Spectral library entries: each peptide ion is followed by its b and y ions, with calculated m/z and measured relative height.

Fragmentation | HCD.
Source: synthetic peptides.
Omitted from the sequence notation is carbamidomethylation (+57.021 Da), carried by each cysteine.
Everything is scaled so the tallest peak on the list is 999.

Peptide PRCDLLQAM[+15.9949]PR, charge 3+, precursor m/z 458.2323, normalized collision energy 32
(175.119; 78) (y1)
(210.107; 8) (y3^2+)
(254.161; 66) (b2)
(265.113; 644) (b4^2+)
(272.172; 233) (y2)
(321.655; 104) (b5^2+)
(378.197; 19) (b6^2+)
(414.192; 11) (b3)
(419.207; 83) (y3)
(442.226; 32) (b7^2+)
(490.244; 457) (y4)
(529.219; 999) (b4)
(618.303; 495) (y5)
(638.318; 13) (y10^2+)
(642.303; 975) (b5)
(731.387; 49) (y6)
(755.387; 312) (b6)
(883.445; 20) (b7)

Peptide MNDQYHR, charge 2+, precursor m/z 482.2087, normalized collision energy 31
(175.119; 522) (y1)
(246.091; 135) (b2)
(312.178; 327) (y2)
(359.667; 96) (y5^2+)
(361.118; 106) (b3)
(416.688; 433) (y6^2+)
(475.241; 372) (y3)
(603.300; 583) (y4)
(718.327; 999) (y5)
(832.370; 846) (y6)

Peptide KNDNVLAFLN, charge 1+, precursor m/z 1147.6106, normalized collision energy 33
(133.061; 29) (y1)
(243.145; 182) (b2)
(246.145; 88) (y2)
(358.172; 244) (b3)
(393.213; 41) (y3)
(472.215; 260) (b4)
(571.283; 999) (b5)
(684.367; 860) (b6)
(755.405; 919) (b7)
(902.473; 784) (b8)
(1015.557; 443) (b9)

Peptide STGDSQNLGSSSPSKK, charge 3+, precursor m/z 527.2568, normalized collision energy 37
(147.113; 77) (y1)
(189.087; 303) (b2)
(230.150; 27) (y4^2+)
(246.108; 8) (b3)
(273.666; 12) (y5^2+)
(275.208; 76) (y2)
(317.182; 8) (y6^2+)
(360.698; 24) (y7^2+)
(361.135; 57) (b4)
(362.240; 60) (y3)
(389.209; 38) (y8^2+)
(445.751; 24) (y9^2+)
(448.167; 31) (b5)
(459.293; 476) (y4)
(502.772; 20) (y10^2+)
(546.325; 143) (y5)
(566.801; 16) (y11^2+)
(576.226; 38) (b6)
(610.318; 69) (y12^2+)
(633.357; 180) (y6)
(667.831; 30) (y13^2+)
(690.269; 76) (b7)
(696.342; 131) (y14^2+)
(720.389; 246) (y7)
(746.866; 13) (y15^2+)
(777.410; 999) (y8)
(890.494; 180) (y9)
(1004.537; 152) (y10)
(1132.596; 8) (y11)
(1219.628; 5) (y12)

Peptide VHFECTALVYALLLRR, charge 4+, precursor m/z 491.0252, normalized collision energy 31
(175.119; 120) (y1)
(237.135; 79) (b2)
(335.740; 35) (y5^2+)
(371.258; 95) (y6^2+)
(384.203; 39) (b3)
(452.790; 595) (y7^2+)
(502.324; 588) (y8^2+)
(513.246; 155) (b4)
(558.866; 999) (y9^2+)
(594.385; 244) (y10^2+)
(644.909; 88) (y11^2+)
(673.276; 37) (b5)
(774.324; 109) (b6)
(845.361; 133) (b7)
(904.573; 28) (y7)

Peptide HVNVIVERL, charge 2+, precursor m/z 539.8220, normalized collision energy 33
(132.102; 7) (y1)
(237.135; 436) (b2)
(288.203; 40) (y2)
(351.178; 42) (b3)
(417.246; 18) (y3)
(450.246; 55) (b4)
(474.275; 22) (b8^2+)
(516.314; 79) (y4)
(563.330; 31) (b5)
(629.398; 144) (y5)
(662.398; 15) (b6)
(728.466; 124) (y6)
(791.441; 7) (b7)
(842.509; 999) (y7)
(941.578; 371) (y8)

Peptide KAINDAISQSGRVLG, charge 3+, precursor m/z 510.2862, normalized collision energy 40
(189.123; 171) (y2)
(200.139; 151) (b2)
(313.223; 169) (b3)
(427.266; 80) (b4)
(501.314; 464) (y5)
(542.293; 656) (b5)
(543.283; 203) (b11^2+)
(588.346; 999) (y6)
(613.330; 811) (b6)
(621.333; 71) (b12^2+)
(716.405; 335) (y7)
(726.414; 153) (b7)
(727.410; 113) (b14^2+)
(803.437; 814) (y8)
(813.446; 78) (b8)

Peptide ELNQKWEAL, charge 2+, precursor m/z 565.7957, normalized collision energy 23
(132.102; 721) (y1)
(203.139; 999) (y2)
(243.134; 278) (b2)
(332.182; 86) (y3)
(357.177; 78) (b3)
(400.208; 18) (b6^2+)
(444.732; 203) (y7^2+)
(464.730; 142) (b7^2+)
(485.235; 80) (b4)
(500.248; 371) (b8^2+)
(501.274; 42) (y8^2+)
(518.261; 86) (y4)
(613.330; 56) (b5)
(646.356; 375) (y5)
(774.414; 220) (y6)
(799.410; 153) (b6)
(888.457; 703) (y7)
(928.452; 651) (b7)
(999.489; 421) (b8)
(1001.541; 18) (y8)

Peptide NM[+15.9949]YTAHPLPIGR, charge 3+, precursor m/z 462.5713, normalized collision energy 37
(175.119; 101) (y1)
(221.642; 97) (y4^2+)
(232.140; 52) (y2)
(262.086; 80) (b2)
(278.184; 4) (y5^2+)
(326.711; 25) (y6^2+)
(345.224; 61) (y3)
(367.650; 12) (b6^2+)
(395.240; 81) (y7^2+)
(425.149; 7) (b3)
(430.759; 6) (y8^2+)
(442.277; 999) (y4)
(481.283; 27) (y9^2+)
(526.197; 6) (b4)
(555.361; 89) (y5)
(562.814; 19) (y10^2+)
(652.414; 733) (y6)
(734.293; 10) (b6)
(789.473; 44) (y7)
(860.510; 25) (y8)
(961.558; 8) (y9)